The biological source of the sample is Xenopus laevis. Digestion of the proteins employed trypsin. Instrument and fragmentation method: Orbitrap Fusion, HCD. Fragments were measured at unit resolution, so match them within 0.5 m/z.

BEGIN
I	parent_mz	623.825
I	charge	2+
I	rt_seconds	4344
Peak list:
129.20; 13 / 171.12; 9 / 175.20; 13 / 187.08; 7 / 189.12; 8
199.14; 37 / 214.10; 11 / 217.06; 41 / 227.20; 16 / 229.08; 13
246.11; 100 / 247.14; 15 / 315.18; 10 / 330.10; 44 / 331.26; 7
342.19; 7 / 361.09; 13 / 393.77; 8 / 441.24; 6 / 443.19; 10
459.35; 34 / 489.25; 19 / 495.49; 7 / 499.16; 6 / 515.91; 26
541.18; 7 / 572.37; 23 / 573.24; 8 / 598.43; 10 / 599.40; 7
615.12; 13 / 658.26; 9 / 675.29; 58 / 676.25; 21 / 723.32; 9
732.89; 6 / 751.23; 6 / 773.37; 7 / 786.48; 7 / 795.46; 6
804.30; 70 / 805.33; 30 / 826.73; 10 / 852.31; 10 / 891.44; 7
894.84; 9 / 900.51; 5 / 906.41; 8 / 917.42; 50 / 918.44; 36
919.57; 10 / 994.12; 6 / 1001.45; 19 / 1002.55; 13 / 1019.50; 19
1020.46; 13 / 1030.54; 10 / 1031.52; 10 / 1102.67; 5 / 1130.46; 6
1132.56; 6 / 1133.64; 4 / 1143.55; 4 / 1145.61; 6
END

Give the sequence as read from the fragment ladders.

A neutral mass of 1245.635 Da follows from the precursor at m/z 623.825 with charge 2+.

y ladder from the C-terminus, baseline water + proton = 19.018:
y1 175.20: +156.18 = R
y2 246.11: +70.91 = A
y3 361.09: +114.98 = D
y4 489.25: +128.16 = K/Q
y5 675.29: +186.04 = W
y6 804.30: +129.01 = E
y7 917.42: +113.12 = L/I
y8 1030.54: +113.12 = L/I
y9 1145.61: +115.07 = D
Final y -> MH+: 101.03 = T

b ions read from the N-terminal end; the starting point is a proton (1.007):
b2 217.06: +216.05 = maybe C + L/I, or D + T, or E + S; order not shown
b3 330.10: +113.04 = L/I
b4 443.19: +113.09 = L/I
b5 572.37: +129.18 = E
b? 1001.45: +429.08 = residues not identified by this step
MH+ less water exceeds the last b ion by 227.18, corresponding to maybe A + R, or K/Q + V, or L/I + N; order not shown

The match is TDILEWKDAR (calculated mass 1245.635 Da). The steps do not tell L from I or K from Q, so the letters chosen there are not shown by the ladders.

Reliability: near certain
Assignments: y_2 (246.11) | y_6 (804.30) | y_5 (675.29) | y_7 (917.42) | b_3 (330.10) | b_2 (217.06) | b_2-H2O (199.14) | y_7 M+1 (918.44) | y_7++ (459.35) | y_6 M+1 (805.33) | y_8++ (515.91) | b_5 (572.37) | y_5 M+1 (676.25) | b_8 (1001.45) | y_4 (489.25) | y_1 (175.20) | b_8 M+1 (1002.55) | y_3 (361.09) | y_2-NH3 (229.08) | y_8 (1030.54) | b_4 (443.19) | y_5-NH3 (658.26) | a_2 (189.12) | y_6-H2O++ (393.77) | y_6-H2O (786.48) | y_9 (1145.61) | y_7-NH3 (900.51)